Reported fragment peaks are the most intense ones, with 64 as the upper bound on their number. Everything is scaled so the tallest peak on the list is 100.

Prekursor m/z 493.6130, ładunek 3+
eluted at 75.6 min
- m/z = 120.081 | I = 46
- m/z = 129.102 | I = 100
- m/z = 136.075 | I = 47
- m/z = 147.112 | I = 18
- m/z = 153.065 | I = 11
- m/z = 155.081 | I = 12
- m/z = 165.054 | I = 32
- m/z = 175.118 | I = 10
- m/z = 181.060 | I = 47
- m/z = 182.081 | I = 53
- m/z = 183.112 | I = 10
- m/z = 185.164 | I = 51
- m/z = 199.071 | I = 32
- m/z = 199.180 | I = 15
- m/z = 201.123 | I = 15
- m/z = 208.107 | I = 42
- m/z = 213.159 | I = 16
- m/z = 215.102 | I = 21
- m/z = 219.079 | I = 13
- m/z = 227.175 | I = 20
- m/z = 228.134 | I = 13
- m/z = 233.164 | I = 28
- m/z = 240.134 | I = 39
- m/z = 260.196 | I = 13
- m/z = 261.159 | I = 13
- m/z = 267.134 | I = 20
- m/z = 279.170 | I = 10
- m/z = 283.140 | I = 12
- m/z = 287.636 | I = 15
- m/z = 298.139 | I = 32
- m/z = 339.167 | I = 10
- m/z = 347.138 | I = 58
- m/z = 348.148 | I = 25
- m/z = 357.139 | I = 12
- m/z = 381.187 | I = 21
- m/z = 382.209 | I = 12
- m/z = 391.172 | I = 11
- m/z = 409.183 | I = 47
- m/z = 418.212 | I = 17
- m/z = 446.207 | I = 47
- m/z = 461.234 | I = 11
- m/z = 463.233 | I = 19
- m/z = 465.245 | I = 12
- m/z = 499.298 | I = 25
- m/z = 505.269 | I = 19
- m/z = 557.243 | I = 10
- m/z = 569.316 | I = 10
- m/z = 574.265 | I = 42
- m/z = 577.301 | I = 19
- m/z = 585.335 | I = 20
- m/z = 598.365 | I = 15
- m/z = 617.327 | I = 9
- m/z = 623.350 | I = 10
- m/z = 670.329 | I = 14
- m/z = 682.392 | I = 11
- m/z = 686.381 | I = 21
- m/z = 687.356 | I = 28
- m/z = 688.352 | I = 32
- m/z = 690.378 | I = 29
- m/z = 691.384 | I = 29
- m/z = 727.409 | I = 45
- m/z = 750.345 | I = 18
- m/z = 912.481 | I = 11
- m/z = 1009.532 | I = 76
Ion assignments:
147.112: y1 +K
260.196: y2 +I
912.481: y8
1009.532: y9 +P
505.269: y9++
569.316: y10++ +K
213.159: b2 +IV
129.102: y1-H2O
185.164: a2
120.081: imm(F)
Rank 1: IVEKPGSDFFVIK
Estimated confidence: very strong, 99%
Elemental formula: C71H111N15O19; Monoisotopic mass: 1477.8181 Da; Explained intensity: 22%; Observed mass: 1477.817 Da; Residues whose order the peaks leave open: I1-V2, G6-V11

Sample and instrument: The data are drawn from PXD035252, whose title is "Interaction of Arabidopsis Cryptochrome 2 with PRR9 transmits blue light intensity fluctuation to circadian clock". The sample derives from Arabidopsis thaliana. The study asks how blue light intensity reaches the Arabidopsis circadian clock, showing that CRY2 binds the clock protein PRR9 and limits its phosphorylation. Immunoprecipitation-mass spectrometry of PRR9-GFP from blue-light-exposed transgenic seedlings, in biological replicates, was used to map in vivo PRR9 phosphorylation sites. The proteins underwent trypsin digestion. MS instrument: Orbitrap Fusion Lumos | fragmentation: HCD.